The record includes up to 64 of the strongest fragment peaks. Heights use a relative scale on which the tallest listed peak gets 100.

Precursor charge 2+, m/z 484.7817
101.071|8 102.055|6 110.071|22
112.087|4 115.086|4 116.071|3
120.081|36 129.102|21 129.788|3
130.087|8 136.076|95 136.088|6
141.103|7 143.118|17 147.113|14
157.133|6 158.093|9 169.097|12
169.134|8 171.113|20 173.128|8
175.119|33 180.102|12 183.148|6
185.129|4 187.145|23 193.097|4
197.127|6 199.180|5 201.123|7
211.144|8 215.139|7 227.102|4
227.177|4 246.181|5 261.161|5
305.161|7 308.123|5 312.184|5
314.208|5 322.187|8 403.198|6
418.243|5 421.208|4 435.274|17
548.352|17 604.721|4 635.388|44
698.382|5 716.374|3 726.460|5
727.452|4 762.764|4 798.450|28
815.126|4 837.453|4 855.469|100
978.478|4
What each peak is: {"175.12": "y1 +R", "322.19": "y2 +F", "435.27": "y3 +L", "548.35": "y4 +L", "635.39": "y5 +S", "798.45": "y6 +Y", "855.47": "y7 +G", "171.11": "b2 +IG", "421.21": "b4 +YS", "158.09": "y1-NH3", "305.16": "y2-NH3", "418.24": "y3-NH3", "837.45": "y7-H2O", "403.20": "b4-H2O", "143.12": "a2", "173.13": "int. SL-CO", "199.18": "int. LL-CO", "201.12": "int. SL", "227.18": "int. LL", "261.16": "int. LF", "308.12": "int. GYS", "314.21": "int. SLL", "112.09": "R-NH3 immonium", "120.08": "F immonium", "136.08": "Y immonium"}
Plausible peptides: {"IGYSLLFR": "99%"}
Modified residues: none
Error: -0.3 ppm
Bond coverage: 7 of 7
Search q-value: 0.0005
Species: Cupriavidus metallidurans
Observed mass: 967.549 Da

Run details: Sample organism: Cupriavidus metallidurans CH34. Conditions of this sample: medium: Tris-buffered mineral salt medium with sodium gluconate. Digested with trypsin. MS instrument: Orbitrap Exploris 480 | fragmentation: HCD.